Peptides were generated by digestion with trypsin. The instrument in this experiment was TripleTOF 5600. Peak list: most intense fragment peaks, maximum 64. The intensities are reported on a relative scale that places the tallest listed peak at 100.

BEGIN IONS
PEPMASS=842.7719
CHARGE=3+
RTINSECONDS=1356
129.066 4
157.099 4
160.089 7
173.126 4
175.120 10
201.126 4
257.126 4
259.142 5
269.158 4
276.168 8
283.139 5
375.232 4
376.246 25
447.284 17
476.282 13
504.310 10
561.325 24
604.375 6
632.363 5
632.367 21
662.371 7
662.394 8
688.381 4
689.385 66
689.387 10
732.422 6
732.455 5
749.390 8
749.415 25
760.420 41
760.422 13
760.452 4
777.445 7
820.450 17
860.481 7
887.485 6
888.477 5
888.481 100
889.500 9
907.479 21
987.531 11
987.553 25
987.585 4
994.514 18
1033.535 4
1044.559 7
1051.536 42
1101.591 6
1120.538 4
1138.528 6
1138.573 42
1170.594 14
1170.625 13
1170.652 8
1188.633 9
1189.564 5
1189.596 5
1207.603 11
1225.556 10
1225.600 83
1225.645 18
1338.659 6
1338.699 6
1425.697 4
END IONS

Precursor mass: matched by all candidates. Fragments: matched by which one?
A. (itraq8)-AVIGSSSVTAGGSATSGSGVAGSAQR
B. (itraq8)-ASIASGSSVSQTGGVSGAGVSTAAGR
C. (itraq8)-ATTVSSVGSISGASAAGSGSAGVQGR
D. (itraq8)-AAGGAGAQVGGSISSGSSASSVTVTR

Choose D, (itraq8)-AAGGAGAQVGGSISSGSSASSVTVTR. b and y ions with a match: 4 for A, 2 for B, 2 for C and 26 for D.

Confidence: high, 99%
Labelled peaks:
129.066 internal AG
175.120 y1
257.126 internal GAQ
259.142 y2-NH3
276.168 y2
375.232 y3
376.246 b1
447.284 b2
476.282 y4
504.310 b3
561.325 b4
604.375 a5
632.367 b5
662.394 y6
689.387 b6
749.415 y7
760.422 b7
820.450 y8
888.481 b8
907.479 y9
987.553 b9
994.514 y10
1033.535 y11-H2O
1044.559 b10
1051.536 y11
1101.591 b11
1120.538 y12-H2O
1138.573 y12
1170.625 b12-H2O
1188.633 b12
1207.603 y13-H2O
1225.600 y13
1338.699 y14
1425.697 y15